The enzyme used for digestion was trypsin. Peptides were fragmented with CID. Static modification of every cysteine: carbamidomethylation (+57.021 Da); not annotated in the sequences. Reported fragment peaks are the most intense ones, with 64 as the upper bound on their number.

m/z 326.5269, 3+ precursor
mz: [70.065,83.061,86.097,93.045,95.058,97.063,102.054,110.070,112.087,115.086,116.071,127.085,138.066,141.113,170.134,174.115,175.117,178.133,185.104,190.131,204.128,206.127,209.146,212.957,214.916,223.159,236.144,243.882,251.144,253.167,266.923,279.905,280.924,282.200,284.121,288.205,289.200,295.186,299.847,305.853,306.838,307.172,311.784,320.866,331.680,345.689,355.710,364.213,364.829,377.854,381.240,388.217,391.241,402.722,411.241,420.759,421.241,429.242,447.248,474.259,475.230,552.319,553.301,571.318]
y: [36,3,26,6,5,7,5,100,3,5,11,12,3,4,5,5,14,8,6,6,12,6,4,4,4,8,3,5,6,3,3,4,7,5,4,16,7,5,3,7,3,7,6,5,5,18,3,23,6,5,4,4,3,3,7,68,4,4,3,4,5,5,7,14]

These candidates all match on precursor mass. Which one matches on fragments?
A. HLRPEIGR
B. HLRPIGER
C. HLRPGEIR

Which one? C, HLRPGEIR.

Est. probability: 99%
Labelled peaks:
- 110.070: immonium H
- 420.759: y7²⁺
- 70.065: immonium P
- 86.097: immonium L/I
- 364.213: y6²⁺
- 345.689: b6²⁺
- 288.205: y2
- 571.318: y5
- 175.117: y1
- 204.128: b3²⁺
- 223.159: a2
- 553.301: y5-H2O
- 102.054: immonium E
- 474.259: y4
- 284.121: int PGE
- 112.087: immonium R-NH3